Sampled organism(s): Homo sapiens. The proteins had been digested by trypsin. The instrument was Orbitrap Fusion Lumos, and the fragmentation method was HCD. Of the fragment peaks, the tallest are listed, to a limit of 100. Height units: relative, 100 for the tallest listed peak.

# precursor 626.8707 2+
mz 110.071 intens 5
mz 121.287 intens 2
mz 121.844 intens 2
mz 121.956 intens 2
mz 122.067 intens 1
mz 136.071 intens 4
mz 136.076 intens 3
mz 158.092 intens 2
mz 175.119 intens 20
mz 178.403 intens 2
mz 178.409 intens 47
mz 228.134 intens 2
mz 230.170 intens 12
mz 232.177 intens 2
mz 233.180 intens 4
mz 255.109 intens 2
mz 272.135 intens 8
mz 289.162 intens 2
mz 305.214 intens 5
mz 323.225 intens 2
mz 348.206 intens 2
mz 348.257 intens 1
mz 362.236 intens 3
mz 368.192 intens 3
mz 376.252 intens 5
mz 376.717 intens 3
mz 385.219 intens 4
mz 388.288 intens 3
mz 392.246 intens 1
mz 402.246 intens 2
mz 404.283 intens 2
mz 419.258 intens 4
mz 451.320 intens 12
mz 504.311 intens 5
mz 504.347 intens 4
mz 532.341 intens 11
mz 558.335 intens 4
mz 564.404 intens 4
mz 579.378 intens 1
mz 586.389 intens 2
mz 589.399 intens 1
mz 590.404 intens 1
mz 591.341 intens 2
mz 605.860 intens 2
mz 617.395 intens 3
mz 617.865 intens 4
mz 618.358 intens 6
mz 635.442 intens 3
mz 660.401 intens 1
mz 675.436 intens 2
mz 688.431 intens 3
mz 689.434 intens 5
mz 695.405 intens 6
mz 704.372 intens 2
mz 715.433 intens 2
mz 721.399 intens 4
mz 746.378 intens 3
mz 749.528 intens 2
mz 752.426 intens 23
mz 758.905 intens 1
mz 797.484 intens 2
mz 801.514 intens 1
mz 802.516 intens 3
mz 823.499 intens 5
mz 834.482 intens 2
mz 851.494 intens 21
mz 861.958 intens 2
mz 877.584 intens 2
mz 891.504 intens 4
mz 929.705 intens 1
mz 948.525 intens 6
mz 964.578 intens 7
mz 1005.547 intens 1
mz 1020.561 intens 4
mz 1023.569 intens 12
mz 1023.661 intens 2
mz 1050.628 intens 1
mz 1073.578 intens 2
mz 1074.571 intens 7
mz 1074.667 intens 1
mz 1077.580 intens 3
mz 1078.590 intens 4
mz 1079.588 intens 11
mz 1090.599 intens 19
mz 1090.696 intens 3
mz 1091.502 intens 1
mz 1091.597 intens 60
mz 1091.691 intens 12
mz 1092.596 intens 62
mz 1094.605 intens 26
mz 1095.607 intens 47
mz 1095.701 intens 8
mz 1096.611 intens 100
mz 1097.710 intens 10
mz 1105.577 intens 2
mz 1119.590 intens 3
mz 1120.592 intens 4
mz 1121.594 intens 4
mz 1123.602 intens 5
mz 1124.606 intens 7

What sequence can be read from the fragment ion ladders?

Precursor (2+) at m/z 626.8707: neutral mass 1251.727 Da.

y series, C-terminal residue first, counted from water plus a proton (19.018):
y1 175.119: +156.101 = R
y2 289.162: +114.043 = N
y3 402.246: +113.084 = L/I
y 558.335: +156.089 = a mass that would fit R, or G + V
y 721.399: +163.064 = Y
y 834.482: +113.083 = L/I
y 891.504: +57.022 = G
Between the last y ion and the whole peptide (MH+): 361.23 = G with the terminal +304.21

Beginning at a proton (1.007), read the b ions from the N-terminus:
b1 362.236: +361.229 = G with the terminal +304.21
b2 419.258: +57.022 = G
b3 532.341: +113.083 = L/I
b4 695.405: +163.064 = Y
b5 752.426: +57.021 = G
b6 851.494: +99.068 = V
b7 964.578: +113.084 = L/I
What remains between the final b ion and the whole peptide (MH+, less water)? 270.15 = a mass that would fit N + R

The matched peptide reads [TMTpro]-GGIYGVLNR and has a calculated mass of 1251.726 Da. The steps do not tell L from I, so the letters chosen there are not shown by the ladders.

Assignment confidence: 0.99
Assignments: 136.076 [Y immonium], 158.092 [y1-NH3], 175.119 [y1], 272.135 [y2-NH3], 289.162 [y2], 305.214 [tag ion], 362.236 [b1], 385.219 [y3-NH3], 402.246 [y3], 419.258 [b2], 504.347 [a3], 532.341 [b3], 558.335 [y5], 617.865 [p-H2O++], 618.358 [p-NH3++], 695.405 [b4], 704.372 [y6-NH3], 721.399 [y6], 752.426 [b5], 823.499 [a6], 834.482 [y7], 851.494 [b6], 891.504 [y8], 964.578 [b7]